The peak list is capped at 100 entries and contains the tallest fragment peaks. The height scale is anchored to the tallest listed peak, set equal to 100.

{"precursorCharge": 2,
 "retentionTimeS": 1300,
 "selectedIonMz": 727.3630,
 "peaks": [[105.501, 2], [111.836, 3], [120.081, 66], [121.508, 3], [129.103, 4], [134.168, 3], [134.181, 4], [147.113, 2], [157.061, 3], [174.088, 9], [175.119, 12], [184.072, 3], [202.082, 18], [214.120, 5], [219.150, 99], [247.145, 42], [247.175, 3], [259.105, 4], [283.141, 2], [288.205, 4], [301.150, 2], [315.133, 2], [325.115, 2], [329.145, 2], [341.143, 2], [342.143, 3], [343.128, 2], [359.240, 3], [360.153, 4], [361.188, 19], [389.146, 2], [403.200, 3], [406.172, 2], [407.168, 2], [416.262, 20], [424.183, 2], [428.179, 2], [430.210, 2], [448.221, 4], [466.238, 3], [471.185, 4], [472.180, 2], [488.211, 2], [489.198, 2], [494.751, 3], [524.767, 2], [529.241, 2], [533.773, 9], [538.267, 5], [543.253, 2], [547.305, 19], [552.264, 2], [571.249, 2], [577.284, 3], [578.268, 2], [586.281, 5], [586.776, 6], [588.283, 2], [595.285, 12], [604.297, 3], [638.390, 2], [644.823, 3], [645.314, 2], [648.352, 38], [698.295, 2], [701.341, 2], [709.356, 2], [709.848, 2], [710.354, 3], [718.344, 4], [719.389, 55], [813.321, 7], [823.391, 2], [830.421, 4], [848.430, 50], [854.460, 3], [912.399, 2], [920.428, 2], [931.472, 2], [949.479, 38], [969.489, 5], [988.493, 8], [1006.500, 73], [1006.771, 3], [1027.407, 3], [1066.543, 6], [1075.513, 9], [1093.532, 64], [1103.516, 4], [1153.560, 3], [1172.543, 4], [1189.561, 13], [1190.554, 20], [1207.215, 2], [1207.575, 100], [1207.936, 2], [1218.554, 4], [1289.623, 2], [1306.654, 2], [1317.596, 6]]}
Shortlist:
1. FVNSGTEATMGAIR | 99%
Modified residues: none | Theoretical neutral mass: 1452.7031 Da | Precursor error: +5.7 ppm | Intensity explained: 81% | Cleavages seen: 13 of 13 | Protein: Glutamate-1-semialdehyde 2,1-aminomutase (hemL, Q6M0P5) | Location: 114-127 | Taxon: Methanococcus maripaludis | Measured neutral mass: 1452.711 Da
Peaks accounted for: 175.119 [y1], 288.205 [y2], 359.240 [y3], 416.262 [y4], 547.305 [y5], 648.352 [y6], 719.389 [y7], 848.430 [y8], 949.479 [y9], 1006.500 [y10], 1093.532 [y11], 1207.575 [y12], 604.297 [y12^2], 1306.654 [y13], 247.145 [b2], 361.188 [b3], 448.221 [b4], 830.421 [y8-18], 931.472 [y9-18], 466.238 [y9-18^2], 988.493 [y10-18], 494.751 [y10-18^2], 1075.513 [y11-18], 538.267 [y11-18^2], 1189.561 [y12-18], 1190.554 [y12-17], 595.285 [y12-18^2], 1289.623 [y13-17], 644.823 [y13-18^2], 645.314 [y13-17^2], 430.210 [b4-18], 488.211 [b5-17], 588.283 [b6-18], 219.150 [a2], 214.120 [internal-VN], 259.105 [internal-NSG], 283.141 [internal-VNS-18], 301.150 [internal-VNS], 360.153 [internal-NSGT], 120.081 [immonium F]
Another precursor seems to contribute: NSHMDLDVDSPDTDSYKLK (3+, m/z 727.33): 147.113 [y1], 202.082 [b2], 638.390 [y5], 698.295 [b6], 813.321 [b7], 854.460 [y7], 969.489 [y8], 1066.543 [y9]

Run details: Organisms in this study: Nitratidesulfovibrio vulgaris str. Hildenborough and Methanococcus maripaludis S2. Experimental condition: treatment: monoculture; material: whole cells; medium: CCMA medium, anaerobic, 37 °C; time: stationary phase. The peptides result from digestion with trypsin. Peptides were fragmented with HCD and the spectra were recorded on Orbitrap Exploris 480.